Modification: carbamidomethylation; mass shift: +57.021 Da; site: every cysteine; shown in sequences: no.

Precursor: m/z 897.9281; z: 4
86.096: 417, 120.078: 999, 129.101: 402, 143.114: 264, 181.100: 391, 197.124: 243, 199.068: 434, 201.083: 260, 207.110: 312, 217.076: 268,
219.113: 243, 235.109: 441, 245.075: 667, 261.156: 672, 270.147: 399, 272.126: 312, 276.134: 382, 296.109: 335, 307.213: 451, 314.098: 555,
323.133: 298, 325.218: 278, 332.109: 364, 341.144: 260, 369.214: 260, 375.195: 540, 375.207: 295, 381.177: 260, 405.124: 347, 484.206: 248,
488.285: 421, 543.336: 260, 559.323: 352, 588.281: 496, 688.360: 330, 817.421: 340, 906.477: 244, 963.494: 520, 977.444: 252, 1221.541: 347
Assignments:
261.156	y2
375.195	y3
488.285	y4
559.323	y5
688.360	y6
906.477	y8
963.494	y9
325.218	b3
817.421	b7
977.444	b8
1221.541	b10
129.101	y1-H2O
307.213	b3-H2O
219.113	FA internal
235.109	SF internal
270.147	PTA internal
272.126	AEA internal
276.134	FQ internal
314.098	DES-H2O internal
332.109	DES internal
369.214	PTAV internal
588.281	PVNSW[Trp->Kynurenin] internal
86.096	imm(L/I)
120.078	imm(F)
Plausible peptides:
1. KPVNSW[Trp->Kynurenin]TCEDFLAVDESFQPTAVGFAEALNNK, probability 35%
Precursor neutral mass: 3587.683 Da

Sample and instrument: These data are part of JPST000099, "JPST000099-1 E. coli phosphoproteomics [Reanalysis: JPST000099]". The material is from Escherichia coli. Recorded for this sample: extract: phosphopeptide enrichment. The digestion used trypsin. MS/MS acquired on TripleTOF 5600.